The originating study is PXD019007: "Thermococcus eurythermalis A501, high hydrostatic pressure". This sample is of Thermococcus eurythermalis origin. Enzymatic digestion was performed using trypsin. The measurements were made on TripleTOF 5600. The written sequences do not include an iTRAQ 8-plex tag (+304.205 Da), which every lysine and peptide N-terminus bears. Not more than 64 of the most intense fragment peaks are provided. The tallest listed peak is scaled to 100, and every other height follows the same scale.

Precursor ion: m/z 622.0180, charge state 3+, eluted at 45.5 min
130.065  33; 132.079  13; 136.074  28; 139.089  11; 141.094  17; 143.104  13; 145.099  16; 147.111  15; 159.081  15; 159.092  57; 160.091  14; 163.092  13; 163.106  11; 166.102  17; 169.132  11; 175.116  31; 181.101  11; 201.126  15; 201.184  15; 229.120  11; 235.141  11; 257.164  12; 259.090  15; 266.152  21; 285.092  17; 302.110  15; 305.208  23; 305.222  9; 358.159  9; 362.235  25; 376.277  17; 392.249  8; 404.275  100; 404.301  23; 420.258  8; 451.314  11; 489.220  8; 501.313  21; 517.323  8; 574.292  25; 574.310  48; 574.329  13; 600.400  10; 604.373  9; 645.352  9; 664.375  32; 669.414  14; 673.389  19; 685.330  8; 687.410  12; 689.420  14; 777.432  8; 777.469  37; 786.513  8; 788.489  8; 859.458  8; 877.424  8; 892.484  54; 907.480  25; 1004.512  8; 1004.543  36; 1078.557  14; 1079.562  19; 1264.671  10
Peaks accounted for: imm. Y (136.07), imm. W (159.09), y1 (175.12), y2-17 (257.16), b1 (404.28), y4 (501.31), b3 (600.40), y5 (664.38), b4-18 (669.41), y6 (777.47), b5 (786.51), y7 (892.48), y8 (1078.56), y10 (1264.67)
Possible peptides: {"VPVSVWDLYQVVR": "very likely, 90%"}
Formula: C81[13C]7H138N21[15N]O22
Theoretical neutral mass: 1863.0561 Da
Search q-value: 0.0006
Protein: THUMP domain-containing protein (TEU_09645, A0A097QVS7)
Species: Thermococcus eurythermalis
Observed mass: 1863.032 Da